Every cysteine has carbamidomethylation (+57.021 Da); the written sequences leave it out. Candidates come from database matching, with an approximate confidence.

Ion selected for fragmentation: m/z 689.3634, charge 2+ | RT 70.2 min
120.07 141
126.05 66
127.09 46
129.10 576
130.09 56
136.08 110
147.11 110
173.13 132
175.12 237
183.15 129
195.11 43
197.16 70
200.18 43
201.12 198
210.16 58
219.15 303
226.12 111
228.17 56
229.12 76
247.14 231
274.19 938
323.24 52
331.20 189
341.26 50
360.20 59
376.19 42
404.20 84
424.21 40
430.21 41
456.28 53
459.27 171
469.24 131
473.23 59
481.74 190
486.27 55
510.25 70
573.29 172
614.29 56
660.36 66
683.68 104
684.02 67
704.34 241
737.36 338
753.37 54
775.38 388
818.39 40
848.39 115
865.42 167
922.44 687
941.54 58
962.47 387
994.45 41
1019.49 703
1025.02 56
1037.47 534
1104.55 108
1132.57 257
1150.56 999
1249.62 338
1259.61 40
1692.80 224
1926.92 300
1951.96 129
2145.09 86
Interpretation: KVLDFAMSPDVR (0.99)
Formula: C61H100N16O18S
Calculated monoisotopic mass: 1376.7122 Da
Backbone bonds with an ion: 10 of 11
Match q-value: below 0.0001
From protein: Aminopeptidase (g.39303, A0A1B6FHQ9)
What each peak is: [(175.12, "y1"), (200.18, "a2"), (201.12, "int(LD-CO)"), (210.16, "b2-H2O"), (228.17, "b2"), (229.12, "int(LD)"), (274.19, "y2"), (323.24, "b3-H2O"), (341.26, "b3"), (376.19, "int(LDF)"), (456.28, "b4"), (469.24, "y4-NH3"), (486.27, "y4"), (573.29, "y5"), (704.34, "y6"), (775.38, "y7"), (922.44, "y8"), (1037.47, "y9"), (1104.55, "b10"), (1150.56, "y10"), (1249.62, "y11")]

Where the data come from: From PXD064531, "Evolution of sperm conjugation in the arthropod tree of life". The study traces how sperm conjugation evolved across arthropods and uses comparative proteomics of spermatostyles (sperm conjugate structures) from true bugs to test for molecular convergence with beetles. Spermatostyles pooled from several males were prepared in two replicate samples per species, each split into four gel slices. Spermatostyles microdissected from seminal vesicles, sperm removed, solubilised in Laemmli buffer, separated by SDS-PAGE into 4 slices, in-gel trypsin digestion; nanoLC C18 90 min gradient on Orbitrap Fusion Lumos, data-dependent top-20 CID MS/MS. Sample conditions: organism: Cuerna striata; material: spermatostyles (pooled from several males); extract: SDS-PAGE gel slice, in-gel tryptic digest; fraction: gel slice 2. The digestion used trypsin. The spectra were recorded on Orbitrap Fusion Lumos.